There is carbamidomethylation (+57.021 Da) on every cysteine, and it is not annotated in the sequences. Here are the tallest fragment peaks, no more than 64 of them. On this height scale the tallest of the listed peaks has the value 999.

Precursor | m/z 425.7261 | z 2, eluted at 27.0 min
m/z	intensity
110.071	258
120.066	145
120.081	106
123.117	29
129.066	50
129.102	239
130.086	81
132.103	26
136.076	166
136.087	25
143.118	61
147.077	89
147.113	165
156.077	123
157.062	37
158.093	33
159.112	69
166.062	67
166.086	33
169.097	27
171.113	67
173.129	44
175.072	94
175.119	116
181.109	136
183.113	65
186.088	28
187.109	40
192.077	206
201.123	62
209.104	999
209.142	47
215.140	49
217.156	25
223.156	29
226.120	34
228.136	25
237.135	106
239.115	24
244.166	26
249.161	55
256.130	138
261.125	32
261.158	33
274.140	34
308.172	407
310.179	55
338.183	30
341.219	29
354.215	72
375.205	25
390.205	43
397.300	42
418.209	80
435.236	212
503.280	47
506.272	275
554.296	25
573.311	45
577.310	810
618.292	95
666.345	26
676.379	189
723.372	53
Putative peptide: SSVAAPYR 0.99
Mods: none
Elemental formula: C37H59N11O12
Precursor error: +3.7 ppm
Bond coverage: 6 of 7
Cleavage: one end was not made by the enzyme
Order not fixed by the main ion series: none
Labelled peaks: 175.119 y1, 338.183 y2, 435.236 y3, 506.272 y4, 577.310 y5, 676.379 y6, 175.072 b2, 274.140 b3, 158.093 y1-NH3, 418.209 y3-NH3, 157.062 b2-H2O, 256.130 b3-H2O, 147.077 a2, 136.076 immonium Y

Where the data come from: The analysed material came from Danio rerio. Tissue lysis in NP-40 buffer, reduction/alkylation, protein aggregation capture on magnetic beads, trypsin/LysC digestion, C18 desalting; nanoLC 50 cm C18, 195 min gradient, Orbitrap Exploris 480 DDA Top15 HCD. Sample details: material: gut; genotype: wild type. Protein digestion was performed with trypsin. Instrument used: Orbitrap Exploris 480. Fragmentation used: HCD.